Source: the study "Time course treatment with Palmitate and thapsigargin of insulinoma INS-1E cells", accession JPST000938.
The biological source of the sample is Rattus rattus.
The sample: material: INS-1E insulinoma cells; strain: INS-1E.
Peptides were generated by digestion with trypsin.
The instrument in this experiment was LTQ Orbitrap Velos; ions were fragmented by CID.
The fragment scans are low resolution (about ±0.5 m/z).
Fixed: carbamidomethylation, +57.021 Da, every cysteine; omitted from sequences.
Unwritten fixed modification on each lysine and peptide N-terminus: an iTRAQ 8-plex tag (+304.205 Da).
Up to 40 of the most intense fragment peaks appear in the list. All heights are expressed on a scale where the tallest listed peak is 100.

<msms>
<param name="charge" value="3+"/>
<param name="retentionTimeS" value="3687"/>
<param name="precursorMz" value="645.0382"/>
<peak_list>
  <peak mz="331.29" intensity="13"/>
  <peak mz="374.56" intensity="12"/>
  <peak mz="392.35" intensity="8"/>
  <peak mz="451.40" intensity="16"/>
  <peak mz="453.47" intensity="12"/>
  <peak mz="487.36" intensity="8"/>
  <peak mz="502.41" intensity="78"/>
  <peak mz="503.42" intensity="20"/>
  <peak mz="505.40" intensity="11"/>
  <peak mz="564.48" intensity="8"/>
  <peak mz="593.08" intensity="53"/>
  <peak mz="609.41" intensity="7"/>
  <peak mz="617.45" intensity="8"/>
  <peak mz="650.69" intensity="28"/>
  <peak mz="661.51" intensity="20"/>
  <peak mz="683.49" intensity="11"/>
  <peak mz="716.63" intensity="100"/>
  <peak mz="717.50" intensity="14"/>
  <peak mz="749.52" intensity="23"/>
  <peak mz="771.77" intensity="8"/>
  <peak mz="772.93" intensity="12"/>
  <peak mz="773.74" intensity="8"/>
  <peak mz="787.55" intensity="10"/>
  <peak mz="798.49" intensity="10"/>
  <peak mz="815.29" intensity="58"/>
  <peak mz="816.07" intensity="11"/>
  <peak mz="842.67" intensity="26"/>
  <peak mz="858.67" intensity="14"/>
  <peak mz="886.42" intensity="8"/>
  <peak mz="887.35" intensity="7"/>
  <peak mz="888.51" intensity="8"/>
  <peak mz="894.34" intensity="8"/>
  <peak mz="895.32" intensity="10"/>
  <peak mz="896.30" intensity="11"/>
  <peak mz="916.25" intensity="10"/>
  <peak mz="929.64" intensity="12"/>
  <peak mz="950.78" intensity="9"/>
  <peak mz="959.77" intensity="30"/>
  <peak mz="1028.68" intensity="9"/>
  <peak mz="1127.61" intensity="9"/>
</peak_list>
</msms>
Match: SLEDRVAAAVDLITR (confidence 99%)
Modified residues: only the fixed ones | Calculated monoisotopic mass: 1932.0947 Da | Share of listed intensity explained: 58% | Cleavages seen: 12 of 14 | Protein: Fatty acid synthase (Fasn, P12785) | Protein positions: 2386-2400 | Measured neutral mass: 1932.093 Da | Order not shown by the fragments: I13-R15
Ions assigned: 716.63 (b11^2 or y6), 502.41 (y4), 593.08 (y11^2), 650.69 (y12^2), 749.52 (b4), 503.42 (y4 isotope), 858.67 (y8), 772.93 (b12^2), 929.64 (y9), 453.47 (b5^2), 505.40 (b2), 787.55 (y7), 1028.68 (y10), 392.35 (b1), 888.51 (b5-NH3), 771.77 (y14^2), 617.45 (y5), 487.36 (b2-H2O), 609.41 (b9^2)